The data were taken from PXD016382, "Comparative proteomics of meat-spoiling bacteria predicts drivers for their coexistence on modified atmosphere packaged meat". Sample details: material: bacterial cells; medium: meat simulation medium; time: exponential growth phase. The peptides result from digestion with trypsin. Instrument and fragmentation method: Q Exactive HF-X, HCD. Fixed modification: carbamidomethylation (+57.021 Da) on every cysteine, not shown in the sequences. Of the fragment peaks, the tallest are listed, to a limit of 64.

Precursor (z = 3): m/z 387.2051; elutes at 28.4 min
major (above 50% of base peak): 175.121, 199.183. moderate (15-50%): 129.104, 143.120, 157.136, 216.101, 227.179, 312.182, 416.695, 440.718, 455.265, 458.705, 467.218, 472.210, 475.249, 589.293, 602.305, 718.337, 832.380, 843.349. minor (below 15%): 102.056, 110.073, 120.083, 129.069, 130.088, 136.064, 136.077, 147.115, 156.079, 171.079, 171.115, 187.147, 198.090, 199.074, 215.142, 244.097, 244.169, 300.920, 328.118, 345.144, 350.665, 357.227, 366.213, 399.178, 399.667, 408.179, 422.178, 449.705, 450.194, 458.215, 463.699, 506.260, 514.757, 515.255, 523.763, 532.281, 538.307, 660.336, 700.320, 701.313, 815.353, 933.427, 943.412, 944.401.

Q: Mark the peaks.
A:
175.121  y1 +R
312.182  y2 +H
475.249  y3 +Y
589.293  y4 +N
718.337  y5 +E
832.380  y6 +N
416.695  y6²⁺
933.427  y7 +T
467.218  y7²⁺
523.763  y8²⁺ +L
227.179  b2 +LL
458.215  y3-NH3
700.320  y5-H2O
701.313  y5-NH3
350.665  y5-H2O²⁺
815.353  y6-NH3
408.179  y6-NH3²⁺
458.705  y7-NH3²⁺
514.757  y8-H2O²⁺
515.255  y8-NH3²⁺
199.183  a2
187.147  internal LT-CO
198.090  internal TN-H2O
215.142  internal LT
216.101  internal TN
244.097  internal NE
345.144  internal TNE
102.056  imm(E)
110.073  imm(H)
136.077  imm(Y)

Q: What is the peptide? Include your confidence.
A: LLTNENYHR, probability 0.99

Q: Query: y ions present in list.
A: y1, y2, y3, y4, y5, y6, y7 and y8.

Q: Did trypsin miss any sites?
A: There are none.